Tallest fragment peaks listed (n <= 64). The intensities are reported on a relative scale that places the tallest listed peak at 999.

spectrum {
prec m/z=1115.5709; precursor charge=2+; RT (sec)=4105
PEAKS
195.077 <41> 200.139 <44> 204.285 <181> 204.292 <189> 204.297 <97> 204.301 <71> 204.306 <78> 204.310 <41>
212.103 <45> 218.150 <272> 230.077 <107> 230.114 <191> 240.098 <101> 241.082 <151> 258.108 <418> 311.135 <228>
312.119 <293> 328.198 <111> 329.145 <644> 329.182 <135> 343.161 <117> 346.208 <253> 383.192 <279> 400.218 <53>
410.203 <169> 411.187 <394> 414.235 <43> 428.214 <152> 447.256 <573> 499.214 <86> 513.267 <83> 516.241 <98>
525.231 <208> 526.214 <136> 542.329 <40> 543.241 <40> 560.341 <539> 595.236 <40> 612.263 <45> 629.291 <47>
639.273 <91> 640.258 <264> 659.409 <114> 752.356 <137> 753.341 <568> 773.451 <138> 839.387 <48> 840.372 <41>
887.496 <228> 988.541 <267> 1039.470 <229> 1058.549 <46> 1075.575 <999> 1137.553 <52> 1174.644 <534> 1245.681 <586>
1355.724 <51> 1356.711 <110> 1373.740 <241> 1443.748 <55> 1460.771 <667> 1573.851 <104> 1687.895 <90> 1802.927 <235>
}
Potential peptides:
1) QEAVDNLSQAVSTNNVLTQAK	firm
Modifications: none
Precursor mass error: +1.6 ppm
Precursor neutral mass: 2229.127 Da
Order not shown by the fragments: Q1-E2, A20-K21
Fragment matches: y2-H2O 200.139, y2 218.150, internal DN 230.077, a2 230.114, b2-H2O 240.098, b2-NH3 241.082, b2 258.108, b3-H2O 311.135, b3-NH3 312.119, y3-H2O 328.198, b3 329.145, y3-NH3 329.182, internal DNL 343.161, y3 346.208, a4 400.218, b4-H2O 410.203, b4-NH3 411.187, internal LTQA 414.235, b4 428.214, y4 447.256, b5-H2O 525.231, b5-NH3 526.214, y5-H2O 542.329, b5 543.241, y5 560.341, b6-H2O 639.273, b6-NH3 640.258, y6 659.409, b7-H2O 752.356, b7-NH3 753.341, y7 773.451, b8-H2O 839.387, b8-NH3 840.372, y8 887.496, y9 988.541, b10-NH3 1039.470, y10-NH3 1058.549, y10 1075.575, b11-H2O 1137.553, y11 1174.644, y12 1245.681, y13-H2O 1355.724, y13-NH3 1356.711, y13 1373.740, y14-NH3 1443.748, y14 1460.771, y15 1573.851, y16 1687.895, y17 1802.927

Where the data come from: The peptides come from proteins digested with trypsin. Source instrument: Q Exactive.